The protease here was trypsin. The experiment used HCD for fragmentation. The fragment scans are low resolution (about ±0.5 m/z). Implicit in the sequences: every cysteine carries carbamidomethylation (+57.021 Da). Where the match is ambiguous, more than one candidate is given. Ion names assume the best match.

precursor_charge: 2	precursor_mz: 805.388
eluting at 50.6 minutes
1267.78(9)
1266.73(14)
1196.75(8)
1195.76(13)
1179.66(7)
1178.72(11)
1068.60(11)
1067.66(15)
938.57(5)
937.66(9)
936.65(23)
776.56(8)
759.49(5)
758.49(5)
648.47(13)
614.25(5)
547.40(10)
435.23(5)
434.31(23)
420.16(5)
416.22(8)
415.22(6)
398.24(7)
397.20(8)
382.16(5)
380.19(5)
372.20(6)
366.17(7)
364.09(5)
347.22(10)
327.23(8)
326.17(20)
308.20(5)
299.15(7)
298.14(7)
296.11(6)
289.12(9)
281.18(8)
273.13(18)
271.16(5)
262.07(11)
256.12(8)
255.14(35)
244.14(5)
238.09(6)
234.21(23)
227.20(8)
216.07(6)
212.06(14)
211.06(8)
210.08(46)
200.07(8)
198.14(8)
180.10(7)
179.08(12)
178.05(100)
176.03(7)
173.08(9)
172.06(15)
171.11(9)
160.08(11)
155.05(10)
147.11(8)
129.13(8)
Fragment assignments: 147.11 y_1; 234.21 y_2; 347.22 y_3; 434.31 y_4; 547.40 y_5; 648.47 y_6; 776.56 y_7; 936.65 y_8; 1067.66 y_9; 1195.76 y_10; 1266.73 y_11; 172.06 b_2; 273.13 b_3; 415.22 b_5; 129.13 y_1-H2O; 216.07 y_2-H2O; 416.22 y_4-H2O; 758.49 y_7-H2O; 155.05 b_2-NH3; 255.14 b_3-H2O; 326.17 b_4-H2O; 397.20 b_5-H2O; 435.23 y_4 M+1; 937.66 y_8 M+1; 1068.60 y_9 M+1; 1196.75 y_10 M+1; 1267.78 y_11 M+1
Potential peptides: {"GNTAAQMCQTLSLSK": "99%"}
Mods: only the fixed ones
Formula: C64H112N20O24S2
Calculated monoisotopic mass: 1608.7600 Da
Bonds covered: 13 of 14
Neutral mass: 1608.761 Da
Residues the ladder does not order: G1-N2